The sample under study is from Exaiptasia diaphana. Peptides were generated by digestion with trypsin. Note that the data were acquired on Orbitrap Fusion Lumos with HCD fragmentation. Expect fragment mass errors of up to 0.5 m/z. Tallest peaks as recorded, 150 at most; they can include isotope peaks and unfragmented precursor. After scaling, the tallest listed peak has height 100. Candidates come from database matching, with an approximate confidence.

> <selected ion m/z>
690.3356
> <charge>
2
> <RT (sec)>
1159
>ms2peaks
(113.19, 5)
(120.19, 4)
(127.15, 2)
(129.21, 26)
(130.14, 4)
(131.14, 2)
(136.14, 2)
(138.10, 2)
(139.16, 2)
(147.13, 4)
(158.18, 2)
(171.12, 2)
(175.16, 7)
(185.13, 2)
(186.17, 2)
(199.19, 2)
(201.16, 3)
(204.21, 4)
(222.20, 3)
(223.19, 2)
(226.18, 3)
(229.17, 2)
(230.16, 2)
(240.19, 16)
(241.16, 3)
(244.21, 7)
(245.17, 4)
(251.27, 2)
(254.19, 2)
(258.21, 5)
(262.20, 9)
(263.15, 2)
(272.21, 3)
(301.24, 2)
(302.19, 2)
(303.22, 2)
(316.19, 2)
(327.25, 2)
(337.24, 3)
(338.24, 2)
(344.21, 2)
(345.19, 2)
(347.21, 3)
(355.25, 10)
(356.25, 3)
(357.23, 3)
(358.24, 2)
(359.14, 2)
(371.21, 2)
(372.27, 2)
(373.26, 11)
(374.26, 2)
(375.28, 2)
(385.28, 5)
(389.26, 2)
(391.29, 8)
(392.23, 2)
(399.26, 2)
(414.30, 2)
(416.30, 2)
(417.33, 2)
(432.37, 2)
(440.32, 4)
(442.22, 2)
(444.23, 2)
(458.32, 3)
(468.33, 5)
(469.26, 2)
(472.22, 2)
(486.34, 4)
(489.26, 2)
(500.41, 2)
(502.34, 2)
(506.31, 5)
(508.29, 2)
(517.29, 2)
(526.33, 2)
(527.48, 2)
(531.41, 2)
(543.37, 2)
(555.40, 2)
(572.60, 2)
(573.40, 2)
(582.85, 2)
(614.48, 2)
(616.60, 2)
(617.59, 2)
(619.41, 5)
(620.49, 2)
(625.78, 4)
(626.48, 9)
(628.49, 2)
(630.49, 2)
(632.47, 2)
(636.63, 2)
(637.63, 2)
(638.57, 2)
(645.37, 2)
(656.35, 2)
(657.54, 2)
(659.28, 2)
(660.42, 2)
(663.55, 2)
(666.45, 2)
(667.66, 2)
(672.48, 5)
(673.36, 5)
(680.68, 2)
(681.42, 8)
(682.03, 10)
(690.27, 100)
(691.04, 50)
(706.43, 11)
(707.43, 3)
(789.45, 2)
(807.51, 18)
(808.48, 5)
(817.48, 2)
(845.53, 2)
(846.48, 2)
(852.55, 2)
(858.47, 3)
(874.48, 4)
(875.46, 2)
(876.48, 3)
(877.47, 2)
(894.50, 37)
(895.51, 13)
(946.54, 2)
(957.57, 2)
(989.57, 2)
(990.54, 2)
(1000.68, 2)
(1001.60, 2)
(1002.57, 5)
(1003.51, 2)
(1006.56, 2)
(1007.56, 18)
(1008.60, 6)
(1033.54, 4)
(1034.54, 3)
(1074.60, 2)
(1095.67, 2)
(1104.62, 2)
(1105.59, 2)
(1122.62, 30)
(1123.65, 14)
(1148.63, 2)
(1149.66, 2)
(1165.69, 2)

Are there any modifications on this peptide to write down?
No, none.

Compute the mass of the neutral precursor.
Using (m/z − 1.00728) × 2, the mass is 1378.657 Da.

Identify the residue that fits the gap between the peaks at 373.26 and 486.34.
The gap comes to 113.08. The residue that fits is leucine or isoleucine (L/I), residue mass 113.08.

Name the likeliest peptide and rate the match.
EKDLSTSLDESR [99%]

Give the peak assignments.
158.18 -> y1-17, 175.16 -> y1, 240.19 -> b2-18, 244.21 -> y2-18, 258.21 -> b2, 262.20 -> y2, 355.25 -> b3-18, 373.26 -> b3, 391.29 -> y3, 392.23 -> y3 13C, 458.32 -> a4, 468.33 -> b4-18, 486.34 -> b4, 489.26 -> y4-17, 506.31 -> y4, 555.40 -> b5-18, 619.41 -> y5, 620.49 -> y5 13C, 681.42 -> p-18^2, 706.43 -> y6, 707.43 -> y6 13C, 789.45 -> y7-18, 807.51 -> y7, 808.48 -> y7 13C, 874.48 -> b8, 875.46 -> b8 13C, 876.48 -> y8-18, 894.50 -> y8, 895.51 -> y8 13C, 1007.56 -> y9, 1008.60 -> y9 13C, 1104.62 -> y10-18, 1122.62 -> y10, 1123.65 -> y10 13C